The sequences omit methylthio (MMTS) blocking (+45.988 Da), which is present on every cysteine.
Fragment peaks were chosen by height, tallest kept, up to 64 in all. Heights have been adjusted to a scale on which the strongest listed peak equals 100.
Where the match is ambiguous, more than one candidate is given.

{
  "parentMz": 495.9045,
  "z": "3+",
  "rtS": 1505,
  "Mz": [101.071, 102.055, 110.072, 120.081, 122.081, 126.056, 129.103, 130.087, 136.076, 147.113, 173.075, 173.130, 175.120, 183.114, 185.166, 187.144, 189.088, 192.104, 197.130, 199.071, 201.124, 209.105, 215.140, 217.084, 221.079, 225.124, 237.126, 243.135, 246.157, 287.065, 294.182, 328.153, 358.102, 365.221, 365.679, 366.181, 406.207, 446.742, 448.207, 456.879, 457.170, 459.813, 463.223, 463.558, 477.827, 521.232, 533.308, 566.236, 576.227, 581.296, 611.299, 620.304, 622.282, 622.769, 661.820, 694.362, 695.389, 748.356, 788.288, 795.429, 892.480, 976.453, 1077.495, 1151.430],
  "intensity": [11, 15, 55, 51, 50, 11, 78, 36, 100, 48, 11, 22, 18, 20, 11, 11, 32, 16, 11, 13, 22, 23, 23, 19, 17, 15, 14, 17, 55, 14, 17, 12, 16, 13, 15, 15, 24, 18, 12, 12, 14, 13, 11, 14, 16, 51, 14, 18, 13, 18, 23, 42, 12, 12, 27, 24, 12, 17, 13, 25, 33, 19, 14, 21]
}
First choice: VCHAHPTLSEAFK, 99%
Formula: C65H100N18O18S2; Theoretical neutral mass: 1484.6904 Da; Precursor error: +0.8 ppm; Intensity explained: 33%; Bond coverage: 7 of 12; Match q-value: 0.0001; Organism: Saccharomyces cerevisiae; Measured neutral mass: 1484.692 Da; Order not shown by the fragments: V1-A4, T7-L8, S9-E10
Labelled peaks: 147.113 y1, 294.182 y2, 365.221 y3, 183.114 y3++, 581.296 y5, 795.429 y7, 892.480 y8, 446.742 y8++, 457.170 b4, 129.103 y1-H2O, 130.087 y1-NH3, 576.227 b5-H2O, 221.079 a2, 358.102 int(CHA), 102.055 imm(E), 110.072 imm(H), 120.081 imm(F)

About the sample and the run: The material is from Saccharomyces cerevisiae. Conditions of this sample: material: mitochondria; method: Orbitrap Exploris 480, DDA positive mode. The peptides result from digestion with trypsin.